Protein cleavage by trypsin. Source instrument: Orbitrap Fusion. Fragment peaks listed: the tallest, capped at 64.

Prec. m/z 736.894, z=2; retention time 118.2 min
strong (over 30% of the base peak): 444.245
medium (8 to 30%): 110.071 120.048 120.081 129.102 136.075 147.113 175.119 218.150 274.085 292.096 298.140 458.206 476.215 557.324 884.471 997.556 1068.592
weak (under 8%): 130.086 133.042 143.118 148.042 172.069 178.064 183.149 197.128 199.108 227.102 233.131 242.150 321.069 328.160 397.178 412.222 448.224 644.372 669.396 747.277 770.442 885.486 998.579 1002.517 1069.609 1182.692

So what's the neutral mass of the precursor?
(m/z − 1.00728) × 2 = 1471.773 Da.

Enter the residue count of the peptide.
14 residues long.

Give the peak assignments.
y(1) +K at 147.113 | y(2) +A at 218.150 | y(4) +PE at 444.245 | y(5) +L at 557.324 | y(7) +NV at 770.442 | y(8) +N at 884.471 | y(9) +I at 997.556 | y(10) +A at 1068.592 | b(3) +GSM[+15.9949] at 292.096 | b(5) +LA at 476.215 | y(1)-H2O at 129.102 | y(1)-NH3 at 130.086 | b(3)-H2O at 274.085 | b(5)-H2O at 458.206 | a(5) at 448.224 | internal PE-CO at 199.108 | internal PE at 227.102 | internal PEA at 298.140 | internal NNV at 328.160

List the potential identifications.
GSM[+15.9949]LAINNVLPEAK (99%)

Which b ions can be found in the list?
b3 and b5.